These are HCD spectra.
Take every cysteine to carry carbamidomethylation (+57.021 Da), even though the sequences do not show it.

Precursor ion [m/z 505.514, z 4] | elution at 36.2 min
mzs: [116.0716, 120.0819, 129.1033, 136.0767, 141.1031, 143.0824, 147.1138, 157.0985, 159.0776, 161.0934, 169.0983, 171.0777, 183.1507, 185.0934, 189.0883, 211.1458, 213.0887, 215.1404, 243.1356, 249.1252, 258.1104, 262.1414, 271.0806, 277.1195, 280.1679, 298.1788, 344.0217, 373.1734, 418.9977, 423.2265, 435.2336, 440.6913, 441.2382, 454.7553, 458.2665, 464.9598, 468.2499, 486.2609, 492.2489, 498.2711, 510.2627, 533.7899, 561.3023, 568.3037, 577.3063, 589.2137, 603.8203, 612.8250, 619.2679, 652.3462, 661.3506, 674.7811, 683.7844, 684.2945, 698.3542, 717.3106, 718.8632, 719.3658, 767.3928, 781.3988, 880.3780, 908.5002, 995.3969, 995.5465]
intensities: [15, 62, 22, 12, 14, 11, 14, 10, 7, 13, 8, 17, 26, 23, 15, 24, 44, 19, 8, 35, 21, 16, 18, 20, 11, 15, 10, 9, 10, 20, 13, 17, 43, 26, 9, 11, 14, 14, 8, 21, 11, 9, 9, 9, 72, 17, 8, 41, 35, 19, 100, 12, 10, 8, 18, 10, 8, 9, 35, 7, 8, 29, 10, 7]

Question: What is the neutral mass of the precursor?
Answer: Evaluating 4 × (m/z − 1.00728) gives 2018.027 Da.

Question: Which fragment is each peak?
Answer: 147.1138 -> y1 +K; 561.3023 -> y4 +REE; 908.5002 -> y7 +PLH; 454.7553 -> y7++; 498.2711 -> y8++ +S; 533.7899 -> y9++ +A; 577.3063 -> y10++ +S; 612.8250 -> y11++ +A; 661.3506 -> y12++ +P; 441.2382 -> y12+++; 718.8632 -> y13++ +D; 767.3928 -> y14++ +P; 189.0883 -> b2 +ST; 373.1734 -> b4 +SP; 486.2609 -> b5 +L; 129.1033 -> y1-H2O; 568.3037 -> y10-H2O++; 603.8203 -> y11-H2O++; 652.3462 -> y12-H2O++; 171.0777 -> b2-H2O; 258.1104 -> b3-H2O; 468.2499 -> b5-H2O; 161.0934 -> a2; 458.2665 -> a5; 141.1031 -> int. PA-CO; 157.0985 -> int. SP-CO; 159.0776 -> int. AS; 169.0983 -> int. PA; 183.1507 -> int. PL-CO; 185.0934 -> int. SP; 211.1458 -> int. PL; 213.0887 -> int. PD; 280.1679 -> int. SPL-H2O; 298.1788 -> int. SPL; 423.2265 -> int. PLPD; 719.3658 -> y13++ iso1

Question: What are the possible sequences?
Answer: STSPLPDPASASPLHREEK [confident]

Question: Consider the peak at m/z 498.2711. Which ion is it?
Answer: m/z 498.2711 represents y8++, namely the last 8 residues (SPLHREEK), charge 2+.

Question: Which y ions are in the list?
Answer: y1, y4, y7, y8, y9, y10, y11, y12, y13 and y14.

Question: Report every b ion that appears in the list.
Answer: b2, b4 and b5.

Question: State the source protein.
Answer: Down syndrome critical region protein 4 (DSCR4, P56555), residues 28 to 46.